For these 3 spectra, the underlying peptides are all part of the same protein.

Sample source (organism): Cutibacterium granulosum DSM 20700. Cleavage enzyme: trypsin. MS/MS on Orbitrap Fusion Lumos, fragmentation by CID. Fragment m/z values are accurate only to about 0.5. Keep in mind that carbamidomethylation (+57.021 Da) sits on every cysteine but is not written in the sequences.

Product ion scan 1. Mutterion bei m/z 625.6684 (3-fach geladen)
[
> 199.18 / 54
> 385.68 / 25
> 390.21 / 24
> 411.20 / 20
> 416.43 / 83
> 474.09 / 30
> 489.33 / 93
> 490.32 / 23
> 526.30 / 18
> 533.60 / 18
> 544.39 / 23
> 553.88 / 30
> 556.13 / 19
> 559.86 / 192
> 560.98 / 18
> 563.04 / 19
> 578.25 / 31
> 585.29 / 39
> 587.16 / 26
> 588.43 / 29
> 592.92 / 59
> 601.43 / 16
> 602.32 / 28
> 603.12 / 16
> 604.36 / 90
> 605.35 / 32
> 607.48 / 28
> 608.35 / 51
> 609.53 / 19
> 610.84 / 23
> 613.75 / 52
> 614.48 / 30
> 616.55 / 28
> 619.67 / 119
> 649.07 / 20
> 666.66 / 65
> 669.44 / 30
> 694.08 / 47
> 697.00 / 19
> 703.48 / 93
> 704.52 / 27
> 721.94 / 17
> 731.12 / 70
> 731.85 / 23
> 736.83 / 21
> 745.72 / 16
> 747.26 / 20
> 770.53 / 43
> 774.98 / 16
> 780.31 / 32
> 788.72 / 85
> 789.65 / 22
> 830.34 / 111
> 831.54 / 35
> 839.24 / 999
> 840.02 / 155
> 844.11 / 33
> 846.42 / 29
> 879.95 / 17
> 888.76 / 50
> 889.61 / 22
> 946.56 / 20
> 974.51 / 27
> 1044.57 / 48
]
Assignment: VVTDEKGTVDKVDVWGK (99%)
Fragment annotation:
[
> 199.18 / 54 <b(2)>
> 385.68 / 25 <?>
> 390.21 / 24 <y(3)>
> 411.20 / 20 <?>
> 416.43 / 83 <?>
> 474.09 / 30 <?>
> 489.33 / 93 <y(4)>
> 490.32 / 23 <y(4)+i>
> 526.30 / 18 <?>
> 533.60 / 18 <?>
> 544.39 / 23 <b(5)>
> 553.88 / 30 <?>
> 556.13 / 19 <?>
> 559.86 / 192 <y(15)^3>
> 560.98 / 18 <?>
> 563.04 / 19 <?>
> 578.25 / 31 <?>
> 585.29 / 39 <?>
> 587.16 / 26 <?>
> 588.43 / 29 <?>
> 592.92 / 59 <?>
> 601.43 / 16 <?>
> 602.32 / 28 <y(11)^2>
> 603.12 / 16 <?>
> 604.36 / 90 <y(5)>
> 605.35 / 32 <y(5)+i>
> 607.48 / 28 <?>
> 608.35 / 51 <?>
> 609.53 / 19 <?>
> 610.84 / 23 <?>
> 613.75 / 52 <?>
> 614.48 / 30 <?>
> 616.55 / 28 <?>
> 619.67 / 119 <precursor-H2O^3>
> 649.07 / 20 <?>
> 666.66 / 65 <y(12)^2>
> 669.44 / 30 <?>
> 694.08 / 47 <b(13)^2>
> 697.00 / 19 <?>
> 703.48 / 93 <y(6)>
> 704.52 / 27 <y(6)+i>
> 721.94 / 17 <?>
> 731.12 / 70 <y(13)^2>
> 731.85 / 23 <?>
> 736.83 / 21 <?>
> 745.72 / 16 <?>
> 747.26 / 20 <?>
> 770.53 / 43 <?>
> 774.98 / 16 <?>
> 780.31 / 32 <?>
> 788.72 / 85 <y(14)^2>
> 789.65 / 22 <?>
> 830.34 / 111 <b(8) or y(15)-H2O^2>
> 831.54 / 35 <?>
> 839.24 / 999 <y(15)^2>
> 840.02 / 155 <?>
> 844.11 / 33 <?>
> 846.42 / 29 <?>
> 879.95 / 17 <?>
> 888.76 / 50 <?>
> 889.61 / 22 <?>
> 946.56 / 20 <y(8)>
> 974.51 / 27 <?>
> 1044.57 / 48 <b(10)>
]

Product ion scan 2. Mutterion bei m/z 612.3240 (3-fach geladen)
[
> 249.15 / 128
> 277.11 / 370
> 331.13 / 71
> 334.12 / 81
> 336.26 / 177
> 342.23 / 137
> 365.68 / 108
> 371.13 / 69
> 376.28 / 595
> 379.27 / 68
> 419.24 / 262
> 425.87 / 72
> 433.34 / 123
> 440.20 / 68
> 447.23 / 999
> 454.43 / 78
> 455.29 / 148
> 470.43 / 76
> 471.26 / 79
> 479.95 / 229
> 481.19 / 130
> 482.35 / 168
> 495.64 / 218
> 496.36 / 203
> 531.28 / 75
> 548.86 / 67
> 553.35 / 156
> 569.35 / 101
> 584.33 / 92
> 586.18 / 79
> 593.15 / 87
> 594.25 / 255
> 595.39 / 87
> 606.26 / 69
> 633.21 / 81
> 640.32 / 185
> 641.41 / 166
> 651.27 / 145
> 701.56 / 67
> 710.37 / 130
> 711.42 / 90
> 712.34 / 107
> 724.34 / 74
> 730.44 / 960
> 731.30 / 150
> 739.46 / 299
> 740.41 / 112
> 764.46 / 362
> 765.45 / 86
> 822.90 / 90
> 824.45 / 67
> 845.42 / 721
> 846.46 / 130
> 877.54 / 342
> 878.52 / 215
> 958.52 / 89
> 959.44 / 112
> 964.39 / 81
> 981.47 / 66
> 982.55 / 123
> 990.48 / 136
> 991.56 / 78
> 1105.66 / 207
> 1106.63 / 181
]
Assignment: KYEVMILIDPTVEER (99%)
Fragment annotation:
[
> 249.15 / 128 <?>
> 277.11 / 370 <?>
> 331.13 / 71 <?>
> 334.12 / 81 <?>
> 336.26 / 177 <?>
> 342.23 / 137 <?>
> 365.68 / 108 <?>
> 371.13 / 69 <?>
> 376.28 / 595 <?>
> 379.27 / 68 <?>
> 419.24 / 262 <?>
> 425.87 / 72 <?>
> 433.34 / 123 <y(3)>
> 440.20 / 68 <?>
> 447.23 / 999 <?>
> 454.43 / 78 <?>
> 455.29 / 148 <?>
> 470.43 / 76 <?>
> 471.26 / 79 <?>
> 479.95 / 229 <y(8)^2>
> 481.19 / 130 <?>
> 482.35 / 168 <?>
> 495.64 / 218 <?>
> 496.36 / 203 <?>
> 531.28 / 75 <?>
> 548.86 / 67 <?>
> 553.35 / 156 <b(9)^2>
> 569.35 / 101 <?>
> 584.33 / 92 <?>
> 586.18 / 79 <?>
> 593.15 / 87 <y(10)^2 or b(10)-H2O^2>
> 594.25 / 255 <?>
> 595.39 / 87 <?>
> 606.26 / 69 <?>
> 633.21 / 81 <?>
> 640.32 / 185 <?>
> 641.41 / 166 <?>
> 651.27 / 145 <b(5)>
> 701.56 / 67 <?>
> 710.37 / 130 <?>
> 711.42 / 90 <?>
> 712.34 / 107 <?>
> 724.34 / 74 <?>
> 730.44 / 960 <y(6)>
> 731.30 / 150 <y(6)+i>
> 739.46 / 299 <?>
> 740.41 / 112 <?>
> 764.46 / 362 <b(6)>
> 765.45 / 86 <b(6)+i>
> 822.90 / 90 <?>
> 824.45 / 67 <?>
> 845.42 / 721 <y(7)>
> 846.46 / 130 <y(7)+i>
> 877.54 / 342 <b(7)>
> 878.52 / 215 <b(7)+i>
> 958.52 / 89 <y(8)>
> 959.44 / 112 <?>
> 964.39 / 81 <?>
> 981.47 / 66 <?>
> 982.55 / 123 <?>
> 990.48 / 136 <b(8)>
> 991.56 / 78 <b(8)+i>
> 1105.66 / 207 <b(9)>
> 1106.63 / 181 <b(9)+i>
]

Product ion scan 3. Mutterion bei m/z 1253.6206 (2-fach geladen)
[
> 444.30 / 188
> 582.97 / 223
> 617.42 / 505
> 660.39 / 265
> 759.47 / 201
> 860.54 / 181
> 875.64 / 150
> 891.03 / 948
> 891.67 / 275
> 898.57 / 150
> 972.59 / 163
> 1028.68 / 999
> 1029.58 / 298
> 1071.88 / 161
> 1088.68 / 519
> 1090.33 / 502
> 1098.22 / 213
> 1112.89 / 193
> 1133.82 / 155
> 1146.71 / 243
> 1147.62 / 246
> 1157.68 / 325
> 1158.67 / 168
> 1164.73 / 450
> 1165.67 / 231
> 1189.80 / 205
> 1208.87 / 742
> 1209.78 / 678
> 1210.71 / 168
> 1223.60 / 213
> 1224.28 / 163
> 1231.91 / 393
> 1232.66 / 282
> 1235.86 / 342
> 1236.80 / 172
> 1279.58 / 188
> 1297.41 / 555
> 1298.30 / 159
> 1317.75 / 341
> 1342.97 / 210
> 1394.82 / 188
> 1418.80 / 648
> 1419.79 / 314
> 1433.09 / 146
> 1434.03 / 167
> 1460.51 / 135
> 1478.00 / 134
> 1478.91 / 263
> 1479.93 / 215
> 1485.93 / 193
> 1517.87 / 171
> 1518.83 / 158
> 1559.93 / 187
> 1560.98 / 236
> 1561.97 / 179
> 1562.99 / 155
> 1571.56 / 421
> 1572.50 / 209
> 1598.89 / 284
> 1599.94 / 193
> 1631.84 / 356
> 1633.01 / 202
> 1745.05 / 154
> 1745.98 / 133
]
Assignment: SEAIYVVLNVTCEPATVQEIDR (90%)
Fragment annotation:
[
> 444.30 / 188 <?>
> 582.97 / 223 <?>
> 617.42 / 505 <?>
> 660.39 / 265 <y(5)>
> 759.47 / 201 <y(6)>
> 860.54 / 181 <y(7)>
> 875.64 / 150 <b(8)>
> 891.03 / 948 <?>
> 891.67 / 275 <?>
> 898.57 / 150 <?>
> 972.59 / 163 <b(9)-NH3>
> 1028.68 / 999 <y(9)>
> 1029.58 / 298 <y(9)+i>
> 1071.88 / 161 <?>
> 1088.68 / 519 <b(10)>
> 1090.33 / 502 <?>
> 1098.22 / 213 <?>
> 1112.89 / 193 <?>
> 1133.82 / 155 <?>
> 1146.71 / 243 <?>
> 1147.62 / 246 <?>
> 1157.68 / 325 <y(10)>
> 1158.67 / 168 <y(10)+i>
> 1164.73 / 450 <?>
> 1165.67 / 231 <?>
> 1189.80 / 205 <b(11)>
> 1208.87 / 742 <?>
> 1209.78 / 678 <?>
> 1210.71 / 168 <?>
> 1223.60 / 213 <?>
> 1224.28 / 163 <?>
> 1231.91 / 393 <?>
> 1232.66 / 282 <?>
> 1235.86 / 342 <?>
> 1236.80 / 172 <?>
> 1279.58 / 188 <?>
> 1297.41 / 555 <?>
> 1298.30 / 159 <?>
> 1317.75 / 341 <y(11)>
> 1342.97 / 210 <?>
> 1394.82 / 188 <?>
> 1418.80 / 648 <y(12)>
> 1419.79 / 314 <y(12)+i>
> 1433.09 / 146 <?>
> 1434.03 / 167 <?>
> 1460.51 / 135 <?>
> 1478.00 / 134 <?>
> 1478.91 / 263 <b(13)>
> 1479.93 / 215 <b(13)+i>
> 1485.93 / 193 <?>
> 1517.87 / 171 <y(13)>
> 1518.83 / 158 <y(13)+i>
> 1559.93 / 187 <?>
> 1560.98 / 236 <?>
> 1561.97 / 179 <?>
> 1562.99 / 155 <?>
> 1571.56 / 421 <?>
> 1572.50 / 209 <?>
> 1598.89 / 284 <?>
> 1599.94 / 193 <?>
> 1631.84 / 356 <y(14)>
> 1633.01 / 202 <y(14)+i>
> 1745.05 / 154 <y(15)>
> 1745.98 / 133 <y(15)+i>
]

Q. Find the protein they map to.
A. Small ribosomal subunit protein bS6 (rpsF, U1GHN0).

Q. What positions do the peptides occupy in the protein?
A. KYEVMILIDPTVEER (3-17), VVTDEKGTVDKVDVWGK (29-45), SEAIYVVLNVTCEPATVQEIDR (56-77).

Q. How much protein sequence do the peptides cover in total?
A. Coverage = 54/96 residues = 56%.